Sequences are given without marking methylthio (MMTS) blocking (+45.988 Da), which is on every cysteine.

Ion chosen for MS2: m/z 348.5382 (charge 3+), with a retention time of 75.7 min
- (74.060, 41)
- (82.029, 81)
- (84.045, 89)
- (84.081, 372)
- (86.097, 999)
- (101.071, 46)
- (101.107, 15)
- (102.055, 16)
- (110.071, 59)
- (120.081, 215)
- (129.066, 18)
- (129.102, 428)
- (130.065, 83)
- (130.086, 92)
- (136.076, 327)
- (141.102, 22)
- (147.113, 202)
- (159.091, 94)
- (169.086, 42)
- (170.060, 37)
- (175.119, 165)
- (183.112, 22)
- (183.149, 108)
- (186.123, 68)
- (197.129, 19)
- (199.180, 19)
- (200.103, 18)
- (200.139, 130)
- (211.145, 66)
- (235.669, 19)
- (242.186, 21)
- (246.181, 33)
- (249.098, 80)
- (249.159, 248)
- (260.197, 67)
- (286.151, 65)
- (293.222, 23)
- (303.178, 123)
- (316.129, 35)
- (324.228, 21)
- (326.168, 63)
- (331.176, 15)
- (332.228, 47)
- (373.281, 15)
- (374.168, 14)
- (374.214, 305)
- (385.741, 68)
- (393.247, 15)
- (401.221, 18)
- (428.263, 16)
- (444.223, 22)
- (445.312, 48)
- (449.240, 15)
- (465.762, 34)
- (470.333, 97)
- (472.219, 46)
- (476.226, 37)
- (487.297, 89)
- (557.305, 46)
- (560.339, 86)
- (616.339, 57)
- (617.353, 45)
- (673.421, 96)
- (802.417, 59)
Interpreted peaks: 175.119 y1 +R | 303.178 y2 +Q | 374.214 y3 +A | 487.297 y4 +L | 616.339 y5 +E | 802.417 y6 +W | 465.762 y7^2 +K | 242.186 b2 +LK | 428.263 b3 +W | 557.305 b4 +E | 286.151 y2-NH3 | 444.223 int KWE | 84.045 immonium E-H2O | 84.081 immonium K-NH3 | 86.097 immonium L/I | 101.071 immonium Q | 101.107 immonium K | 102.055 immonium E | 159.091 immonium W
Best candidate: LKWELAQR, confident, 99%
PTMs: none | Calculated monoisotopic mass: 1042.5924 Da | Matched intensity: 44% | Bonds covered: 7 of 7 | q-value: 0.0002 | Protein: Mitochondrial import inner membrane translocase subunit TIM16 (PAM16, P42949) | Protein positions: 108-115 | Species: Saccharomyces cerevisiae | Observed mass: 1042.593 Da | Order not shown by the fragments: none

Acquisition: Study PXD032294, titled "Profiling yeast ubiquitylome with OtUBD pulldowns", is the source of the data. The sample originates from Saccharomyces cerevisiae. The protease here was trypsin. The experiment used Q Exactive as its mass spectrometer.